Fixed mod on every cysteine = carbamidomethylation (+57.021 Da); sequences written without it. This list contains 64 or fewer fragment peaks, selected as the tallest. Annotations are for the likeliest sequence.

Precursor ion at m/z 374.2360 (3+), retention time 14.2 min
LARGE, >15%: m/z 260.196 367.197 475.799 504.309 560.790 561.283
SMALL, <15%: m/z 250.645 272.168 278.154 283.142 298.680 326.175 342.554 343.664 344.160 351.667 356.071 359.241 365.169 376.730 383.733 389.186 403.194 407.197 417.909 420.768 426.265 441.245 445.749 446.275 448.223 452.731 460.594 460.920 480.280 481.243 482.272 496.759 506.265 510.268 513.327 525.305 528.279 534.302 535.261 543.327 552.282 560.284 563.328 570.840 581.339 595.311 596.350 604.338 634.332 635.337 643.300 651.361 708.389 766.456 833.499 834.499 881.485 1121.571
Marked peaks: 596.350 is y5; 298.680 is y5^2; 376.730 is y6^2 +R; 426.265 is y7^2 +V; 475.799 is y8^2 +V; 504.309 is y9^2 +G; 482.272 is y4-NH3; 834.499 is y7-NH3
Hits:
#1 LGVVRPPVQR, confident
Precursor mass error: -1.3 ppm | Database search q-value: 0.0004 | Observed mass: 1119.686 Da | Residues whose order the peaks leave open: P6-R10
Likely interfering peptide: DGNKLDLYGK/3 at m/z 374.86, with 367.197 is y3; 480.280 is y4; 528.279 is b5; 595.311 is y5; 643.300 is b6; 708.389 is y6

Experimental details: Taxonomy: Myxococcus xanthus. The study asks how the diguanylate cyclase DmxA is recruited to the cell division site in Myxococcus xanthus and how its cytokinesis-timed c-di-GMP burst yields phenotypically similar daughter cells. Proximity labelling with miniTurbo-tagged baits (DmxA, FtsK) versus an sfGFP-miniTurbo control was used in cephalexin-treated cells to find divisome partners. Conditions of this sample: material: cells; treatment: biotin 100 µM and cephalexin 35 µg/ml; time: 4 h; medium: 1% CTT liquid medium; extract: streptavidin enrichment of biotinylated proteins, on-bead tryptic digest. Proteolysis: trypsin. Acquisition details: instrument Orbitrap Exploris 480, fragmentation HCD.